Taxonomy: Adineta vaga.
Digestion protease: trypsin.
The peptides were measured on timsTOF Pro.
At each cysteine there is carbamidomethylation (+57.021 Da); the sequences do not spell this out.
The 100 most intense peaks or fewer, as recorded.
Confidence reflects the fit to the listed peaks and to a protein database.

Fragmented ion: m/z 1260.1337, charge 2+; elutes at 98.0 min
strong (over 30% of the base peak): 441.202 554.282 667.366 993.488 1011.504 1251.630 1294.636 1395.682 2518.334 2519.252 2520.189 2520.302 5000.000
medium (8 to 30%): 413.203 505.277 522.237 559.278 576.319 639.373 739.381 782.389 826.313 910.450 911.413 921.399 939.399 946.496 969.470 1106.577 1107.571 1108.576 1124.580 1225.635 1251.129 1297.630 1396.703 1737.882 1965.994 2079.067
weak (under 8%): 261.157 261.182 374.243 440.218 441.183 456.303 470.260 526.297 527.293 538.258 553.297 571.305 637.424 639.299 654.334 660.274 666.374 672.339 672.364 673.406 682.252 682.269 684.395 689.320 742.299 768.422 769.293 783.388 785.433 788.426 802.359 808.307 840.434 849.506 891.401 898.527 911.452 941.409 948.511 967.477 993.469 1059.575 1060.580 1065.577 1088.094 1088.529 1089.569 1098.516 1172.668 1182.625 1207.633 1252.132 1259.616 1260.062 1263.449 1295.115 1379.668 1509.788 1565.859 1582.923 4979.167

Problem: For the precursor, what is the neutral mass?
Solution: The calculation (m/z − 1.00728) × 2 returns 2518.253 Da.

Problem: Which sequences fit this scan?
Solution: (pyro)-QSEILIDQTITPVEETYAMLNK
ID confidence: confident, 99%

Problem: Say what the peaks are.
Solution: 261.157: y2; 374.243: y3; 413.203: a4; 441.202: b4; 470.260: int. LIDQ; 505.277: y4; 554.282: b5; 576.319: y5; 639.299: y11-NH3^2; 639.373: a6; 667.366: b6; 739.381: y6; 782.389: b7; 783.388: b7 13C; 840.434: y7; 910.450: b8; 911.452: b8 13C; 969.470: y8; 993.488: b9-H2O; 1011.504: b9; 1098.516: y9; 1106.577: b10-H2O; 1107.571: b10-H2O 13C; 1108.576: b10-H2O 13C2; 1124.580: b10; 1207.633: b11-H2O; 1225.635: b11; 1251.129: precursor-H2O^2; 1251.630: precursor-NH3^2; 1252.132: precursor-NH3^2 13C; 1294.636: y11; 1395.682: y12; 1737.882: y15; 1965.994: y17; 2079.067: y18; 2519.252: precursor

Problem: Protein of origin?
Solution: AAA+ ATPase domain-containing protein (BJG266_LOCUS14079, A0A814E9G4, Adineta steineri), residues 1252 to 1273; it is shared, with other genes numbering 4.

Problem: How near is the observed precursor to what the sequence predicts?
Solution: The error is +0.6 ppm, given a calculated m/z of 1260.1329.

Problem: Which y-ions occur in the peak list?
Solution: y2, y3, y4, y5, y6, y7, y8, y9, y11, y12, y15, y17 and y18.